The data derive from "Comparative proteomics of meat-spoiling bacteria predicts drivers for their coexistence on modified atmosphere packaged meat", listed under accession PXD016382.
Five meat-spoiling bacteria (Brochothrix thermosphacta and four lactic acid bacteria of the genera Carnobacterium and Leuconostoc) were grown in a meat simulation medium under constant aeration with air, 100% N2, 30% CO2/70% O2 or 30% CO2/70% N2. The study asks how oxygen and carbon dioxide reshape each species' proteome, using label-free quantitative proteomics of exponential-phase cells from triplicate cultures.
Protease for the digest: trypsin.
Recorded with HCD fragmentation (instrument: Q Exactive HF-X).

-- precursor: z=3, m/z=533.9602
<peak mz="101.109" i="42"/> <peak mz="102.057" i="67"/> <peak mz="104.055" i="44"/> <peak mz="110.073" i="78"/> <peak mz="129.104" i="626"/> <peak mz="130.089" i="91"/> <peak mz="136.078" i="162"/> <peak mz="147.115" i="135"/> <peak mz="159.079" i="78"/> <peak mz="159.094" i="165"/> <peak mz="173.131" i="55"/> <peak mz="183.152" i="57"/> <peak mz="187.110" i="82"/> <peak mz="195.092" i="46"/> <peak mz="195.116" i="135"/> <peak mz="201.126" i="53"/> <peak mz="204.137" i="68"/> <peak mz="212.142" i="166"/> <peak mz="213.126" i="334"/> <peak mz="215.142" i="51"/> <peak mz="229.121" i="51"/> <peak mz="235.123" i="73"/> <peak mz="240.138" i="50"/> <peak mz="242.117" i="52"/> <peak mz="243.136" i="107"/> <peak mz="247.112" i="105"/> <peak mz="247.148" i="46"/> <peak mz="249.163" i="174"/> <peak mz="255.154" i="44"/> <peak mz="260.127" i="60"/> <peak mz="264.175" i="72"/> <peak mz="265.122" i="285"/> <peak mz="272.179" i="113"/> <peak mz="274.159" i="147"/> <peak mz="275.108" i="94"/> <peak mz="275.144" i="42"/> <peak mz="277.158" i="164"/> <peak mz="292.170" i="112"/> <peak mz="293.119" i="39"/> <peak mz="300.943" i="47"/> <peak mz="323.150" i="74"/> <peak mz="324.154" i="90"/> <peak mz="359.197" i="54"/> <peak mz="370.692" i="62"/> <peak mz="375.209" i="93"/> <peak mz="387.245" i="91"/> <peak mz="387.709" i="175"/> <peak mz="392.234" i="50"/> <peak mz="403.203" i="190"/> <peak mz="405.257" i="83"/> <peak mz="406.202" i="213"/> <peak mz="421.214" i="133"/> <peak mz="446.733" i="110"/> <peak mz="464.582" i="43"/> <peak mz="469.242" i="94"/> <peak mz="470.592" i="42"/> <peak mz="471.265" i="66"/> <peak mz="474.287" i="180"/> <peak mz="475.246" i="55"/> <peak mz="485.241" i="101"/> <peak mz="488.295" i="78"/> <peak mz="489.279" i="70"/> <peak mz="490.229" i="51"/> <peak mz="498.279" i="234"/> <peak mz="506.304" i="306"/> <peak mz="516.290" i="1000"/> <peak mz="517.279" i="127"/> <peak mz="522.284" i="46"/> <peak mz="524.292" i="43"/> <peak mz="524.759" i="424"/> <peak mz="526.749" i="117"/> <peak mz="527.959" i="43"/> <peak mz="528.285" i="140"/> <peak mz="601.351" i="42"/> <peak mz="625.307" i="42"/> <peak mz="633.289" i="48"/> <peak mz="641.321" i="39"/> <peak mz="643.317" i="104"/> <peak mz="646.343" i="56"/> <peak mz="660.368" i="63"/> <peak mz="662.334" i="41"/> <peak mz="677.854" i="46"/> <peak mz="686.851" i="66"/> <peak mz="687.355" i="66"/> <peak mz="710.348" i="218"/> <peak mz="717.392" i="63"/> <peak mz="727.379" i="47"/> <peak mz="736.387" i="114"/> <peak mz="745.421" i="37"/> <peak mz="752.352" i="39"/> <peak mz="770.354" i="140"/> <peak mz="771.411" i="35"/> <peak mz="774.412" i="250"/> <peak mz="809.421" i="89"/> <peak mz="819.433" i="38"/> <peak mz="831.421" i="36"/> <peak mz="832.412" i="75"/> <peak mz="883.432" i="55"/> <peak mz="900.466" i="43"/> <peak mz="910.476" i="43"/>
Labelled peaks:
129.104  y1-H2O
528.285  parent-NH3 3+
147.115  y1
736.387  y12 2+
292.170  b5-H2O 2+
643.317  y5
130.089  y1-NH3
110.073  immonium H
102.057  immonium E
687.355  y11 2+ isotope
686.851  y11 2+
883.432  y7-NH3
727.379  b12 2+
677.854  y11-H2O 2+
104.055  immonium M
527.959  parent-H2O 3+
625.307  y5-H2O
601.351  b5
101.109  a1
771.411  y6
Best match: KVEIMVEKEETHK
Reliability: highly likely
Competing matches: none
Theoretical neutral mass: 1598.8338 Da | Mass error: +15.6 ppm | Cleavages seen: 6 of 12 | Observed mass: 1598.859 Da | Order taken from the database: E3-M5, V6-E7, E9-H12
Another precursor seems to contribute: EYGGWGNRK [z=2] - b2 293.119, y4 474.287, y5 660.368, y6 717.392, y7 774.412